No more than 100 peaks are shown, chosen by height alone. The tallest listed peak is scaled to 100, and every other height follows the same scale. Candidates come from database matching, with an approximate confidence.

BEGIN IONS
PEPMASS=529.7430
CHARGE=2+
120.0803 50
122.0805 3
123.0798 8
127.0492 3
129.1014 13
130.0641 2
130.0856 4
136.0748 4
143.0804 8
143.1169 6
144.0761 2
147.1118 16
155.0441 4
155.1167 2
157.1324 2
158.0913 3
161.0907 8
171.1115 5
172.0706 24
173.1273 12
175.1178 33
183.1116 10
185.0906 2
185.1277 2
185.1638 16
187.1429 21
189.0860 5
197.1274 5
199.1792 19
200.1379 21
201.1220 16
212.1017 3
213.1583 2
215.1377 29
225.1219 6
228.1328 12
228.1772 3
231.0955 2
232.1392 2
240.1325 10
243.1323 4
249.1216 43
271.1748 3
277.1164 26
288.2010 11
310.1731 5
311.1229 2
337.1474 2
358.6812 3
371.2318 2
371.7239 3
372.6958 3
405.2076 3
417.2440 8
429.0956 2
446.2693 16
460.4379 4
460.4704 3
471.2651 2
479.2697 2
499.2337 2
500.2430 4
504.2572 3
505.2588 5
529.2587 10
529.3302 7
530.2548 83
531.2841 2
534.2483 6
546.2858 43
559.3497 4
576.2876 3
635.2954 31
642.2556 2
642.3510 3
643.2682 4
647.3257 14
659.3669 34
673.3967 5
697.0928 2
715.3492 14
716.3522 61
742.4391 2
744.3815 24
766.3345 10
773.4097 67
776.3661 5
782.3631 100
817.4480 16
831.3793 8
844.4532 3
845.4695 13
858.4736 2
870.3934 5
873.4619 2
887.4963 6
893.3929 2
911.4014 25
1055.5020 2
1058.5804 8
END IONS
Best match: FEFTETER, near certain
Monoisotopic mass: 1057.4716 Da
Precursor mass error: -0.2 ppm
Share of listed intensity explained: 27%
Bonds covered: 6 of 7
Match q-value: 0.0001
Observed mass: 1057.471 Da
Residues the ladder does not order: T6-E7
Peaks accounted for: 782.3631 y(6), 120.0803 imm F, 249.1216 a(2), 175.1178 y(1), 635.2954 y(5), 277.1164 b(2), 911.4014 y(7), 534.2483 y(4), 405.2076 y(3), 158.0913 y(1)-NH3, 893.3929 y(7)-H2O

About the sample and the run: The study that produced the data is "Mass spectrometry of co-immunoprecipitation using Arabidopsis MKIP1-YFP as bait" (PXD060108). The sample originates from Arabidopsis thaliana. Experimental condition: strain: Col-0; extract: anti-YFP co-immunoprecipitate. The proteins underwent trypsin digestion. Spectrometer: Q Exactive. Note that fragments of known charge are reported as if singly charged.